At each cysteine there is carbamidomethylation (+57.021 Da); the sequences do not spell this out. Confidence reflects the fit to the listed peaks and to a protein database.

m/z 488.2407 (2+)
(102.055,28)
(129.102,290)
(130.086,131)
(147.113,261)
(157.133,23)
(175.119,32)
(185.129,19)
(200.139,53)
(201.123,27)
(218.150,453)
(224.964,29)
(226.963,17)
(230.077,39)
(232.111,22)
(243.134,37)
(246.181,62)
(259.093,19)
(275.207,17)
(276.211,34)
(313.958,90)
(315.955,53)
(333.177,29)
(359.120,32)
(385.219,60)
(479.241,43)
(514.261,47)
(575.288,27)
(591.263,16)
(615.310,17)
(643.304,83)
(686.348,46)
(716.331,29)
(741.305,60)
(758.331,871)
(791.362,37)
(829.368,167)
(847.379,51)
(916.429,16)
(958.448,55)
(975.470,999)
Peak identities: {"parent": 975.470, "b(6)": 758.331, "y(2)": 218.150, "y(1)-H2O": 129.102, "y(1)": 147.113, "b(7)": 829.368, "y(1)-NH3": 130.086, "b(5)": 643.304, "b(3)": 385.219, "b(6)-NH3": 741.305, "y(2)-H2O": 200.139, "b(4)": 514.261, "y(3)": 333.177, "immonium E": 102.055, "y(2)-NH3": 201.123, "int(EE)": 259.093, "a(5)": 615.310, "y(5)": 591.263}
Potential peptides:
1. RLDEEDAK, 99%
Modifications: none
Monoisotopic mass: 974.4669 Da
Explained intensity: 82%
Bonds covered: 5 of 7

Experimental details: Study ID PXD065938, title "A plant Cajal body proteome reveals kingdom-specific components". Organism: Nicotiana benthamiana. Sample conditions: material: leaf nuclear fractions and isolated Cajal bodies; extract: fluorescence-activated sorted nuclei and particles, crosslink reversed; method: label-free, Orbitrap Exploris 480, top20 HCD; pooled peak list. Digestion: trypsin. Fragment peaks have been charge-reduced to 1+ wherever their charge could be determined.